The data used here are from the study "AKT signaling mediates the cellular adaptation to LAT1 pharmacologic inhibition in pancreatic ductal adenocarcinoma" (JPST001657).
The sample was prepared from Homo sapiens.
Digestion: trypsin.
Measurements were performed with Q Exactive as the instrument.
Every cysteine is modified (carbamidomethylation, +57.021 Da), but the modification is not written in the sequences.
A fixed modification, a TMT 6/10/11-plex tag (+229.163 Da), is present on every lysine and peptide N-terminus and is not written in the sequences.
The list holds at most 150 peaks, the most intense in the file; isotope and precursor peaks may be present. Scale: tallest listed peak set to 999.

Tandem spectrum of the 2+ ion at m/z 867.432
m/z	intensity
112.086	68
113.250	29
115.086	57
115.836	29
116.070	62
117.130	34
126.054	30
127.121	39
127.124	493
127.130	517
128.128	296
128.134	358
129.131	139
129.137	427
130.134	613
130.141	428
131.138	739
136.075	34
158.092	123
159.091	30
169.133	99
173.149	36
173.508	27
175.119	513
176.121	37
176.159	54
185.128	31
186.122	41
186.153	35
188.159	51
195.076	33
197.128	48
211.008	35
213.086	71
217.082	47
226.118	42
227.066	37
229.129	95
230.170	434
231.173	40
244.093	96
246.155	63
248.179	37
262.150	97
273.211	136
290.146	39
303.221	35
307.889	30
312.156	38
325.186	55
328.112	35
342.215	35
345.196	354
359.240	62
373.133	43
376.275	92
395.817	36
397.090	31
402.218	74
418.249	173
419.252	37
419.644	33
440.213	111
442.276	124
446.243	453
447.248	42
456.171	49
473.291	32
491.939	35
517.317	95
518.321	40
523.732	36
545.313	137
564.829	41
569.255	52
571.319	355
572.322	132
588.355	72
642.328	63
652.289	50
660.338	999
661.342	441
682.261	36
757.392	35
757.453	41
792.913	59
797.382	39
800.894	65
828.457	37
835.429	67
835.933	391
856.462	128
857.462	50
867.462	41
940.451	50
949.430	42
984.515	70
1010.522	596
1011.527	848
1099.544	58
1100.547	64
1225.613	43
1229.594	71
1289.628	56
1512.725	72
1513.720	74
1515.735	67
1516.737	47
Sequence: DTVDPVQDEM(ox)LAR (prob. 0.99)
PTMs: oxidation on M10 | Elemental formula: C69[13C]4H121N18[15N]O27S | Matched intensity: 71% | Backbone bonds with an ion: 11 of 12 | Protein: DNA replication licensing factor MCM2 (MCM2, P49736) | Observed mass: 1732.849 Da | Residues whose order the peaks leave open: E9-M10
Peak identities: b4 at 660.338, reporter ion at 131.138, reporter ion at 130.134, y9-CH4SO at 1010.522, reporter ion at 127.130, y1 at 175.119, reporter ion at 127.124, b2 at 446.243, b4 M+1 at 661.342, cleaved tag at 230.170, reporter ion at 130.141, reporter ion at 129.137, reporter ion at 128.134, y5-CH4SO at 571.319, b1 at 345.196, reporter ion at 128.128, a2 at 418.249, reporter ion at 129.131, b3 at 545.313, y5-CH4SO M+1 at 572.322, b6 at 856.462, y4-CH4SO at 442.276, y1-NH3 at 158.092, int DPVQ at 440.213, a3 at 517.317, y2-NH3 at 229.129, b7 at 984.515, immonium R-NH3 at 112.086, p-CH4SO++ at 835.429, b8 M+1 at 1100.547, b4-H2O at 642.328, y2 at 246.155, y3 at 359.240, b8 at 1099.544, int PVQ at 325.186, int PVQDE at 569.255, b6 M+1 at 857.462, int QDE at 373.133, b2 M+1 at 447.248, a3 M+1 at 518.321, cleaved tag M+1 at 231.173, reporter ion at 127.121, int VDP at 312.156, y1 M+1 at 176.121, a2 M+1 at 419.252, b5 at 757.392, y3-NH3 at 342.215